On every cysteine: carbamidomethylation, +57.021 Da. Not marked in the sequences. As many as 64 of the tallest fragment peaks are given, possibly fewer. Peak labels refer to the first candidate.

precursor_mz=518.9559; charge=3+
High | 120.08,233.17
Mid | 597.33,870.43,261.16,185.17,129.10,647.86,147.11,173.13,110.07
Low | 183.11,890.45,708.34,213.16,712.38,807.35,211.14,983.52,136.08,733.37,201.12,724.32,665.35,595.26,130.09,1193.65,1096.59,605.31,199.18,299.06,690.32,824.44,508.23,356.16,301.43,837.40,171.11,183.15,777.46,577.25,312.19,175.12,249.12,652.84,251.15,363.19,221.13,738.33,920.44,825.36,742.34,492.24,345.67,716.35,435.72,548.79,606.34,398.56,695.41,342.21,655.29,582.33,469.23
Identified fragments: 147.11 (y1 +K), 363.19 (y3 +SE), 605.31 (y5 +IE), 733.37 (y6 +Q), 870.43 (y7 +H), 435.72 (y7^2+), 983.52 (y8 +L), 1096.59 (y9 +L), 548.79 (y9^2+), 1193.65 (y10 +P), 597.33 (y10^2+), 647.86 (y11^2+ +T), 261.16 (b2 +IF), 129.10 (y1-H2O), 130.09 (y1-NH3), 716.35 (y6-NH3), 712.38 (y12-H2O^2+), 233.17 (a2), 183.15 (PL-CO internal), 211.14 (PL internal), 221.13 (FT-CO internal), 249.12 (FT internal), 251.15 (LH internal), 312.19 (TPL internal), 110.07 (imm. H), 120.08 (imm. F)
Candidates, best first:
- IFTPLLHQIESEK | firm, 99%
Formula: C72H115N17O21
Calculated mass: 1553.8453 Da
Precursor mass error: +0.3 ppm
Explained intensity: 58%
Cleavages seen: 9 of 12
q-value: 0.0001
Species: Danio rerio

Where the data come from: Sample: Danio rerio. The digestion used trypsin. These are HCD spectra acquired on Q Exactive HF.